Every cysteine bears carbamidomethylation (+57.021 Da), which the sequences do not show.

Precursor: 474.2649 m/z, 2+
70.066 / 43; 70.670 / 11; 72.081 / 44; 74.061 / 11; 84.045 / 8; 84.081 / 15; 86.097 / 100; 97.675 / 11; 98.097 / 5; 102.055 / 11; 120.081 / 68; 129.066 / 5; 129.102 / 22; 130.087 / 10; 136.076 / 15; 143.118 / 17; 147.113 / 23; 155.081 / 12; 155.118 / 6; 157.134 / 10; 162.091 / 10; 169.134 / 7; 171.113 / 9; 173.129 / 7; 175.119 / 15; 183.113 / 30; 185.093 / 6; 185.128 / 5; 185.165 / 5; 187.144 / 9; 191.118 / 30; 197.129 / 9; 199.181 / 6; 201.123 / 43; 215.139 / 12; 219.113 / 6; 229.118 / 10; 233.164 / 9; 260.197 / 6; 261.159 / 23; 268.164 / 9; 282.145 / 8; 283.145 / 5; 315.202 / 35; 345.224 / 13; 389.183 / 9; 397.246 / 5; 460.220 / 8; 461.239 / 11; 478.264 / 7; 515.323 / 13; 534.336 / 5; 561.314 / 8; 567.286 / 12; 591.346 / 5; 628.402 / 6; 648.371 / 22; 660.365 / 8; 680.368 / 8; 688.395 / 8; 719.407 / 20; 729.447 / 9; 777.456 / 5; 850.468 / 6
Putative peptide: EVAGLW(+31.99)IK, probability 90%
Theoretical neutral mass: 946.5124 Da
Precursor error: +3.0 ppm
Explained intensity: 40%
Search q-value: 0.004
Species: Homo sapiens
Observed mass: 946.515 Da
Stretches of unproven order: E1-V2
Peak labels: 147.113 y1; 260.197 y2; 478.264 y3; 591.346 y4; 648.371 y5; 719.407 y6; 229.118 b2; 129.102 y1-H2O; 130.087 y1-NH3; 461.239 y3-NH3; 282.145 b3-H2O; 102.055 a1; 201.123 a2; 389.183 int GLW(+31.99); 460.220 int AGLW(+31.99); 72.081 Imm-V; 84.045 Imm-E-H2O; 84.081 Imm-K-NH3; 86.097 Imm-L/I

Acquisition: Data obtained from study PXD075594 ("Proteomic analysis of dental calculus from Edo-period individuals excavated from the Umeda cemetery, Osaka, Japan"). The sample analysed here came from Homo sapiens. Sample conditions: material: dental calculus (archaeological). Proteolysis was carried out with trypsin. Precursors were fragmented using HCD; instrument: Q Exactive Plus.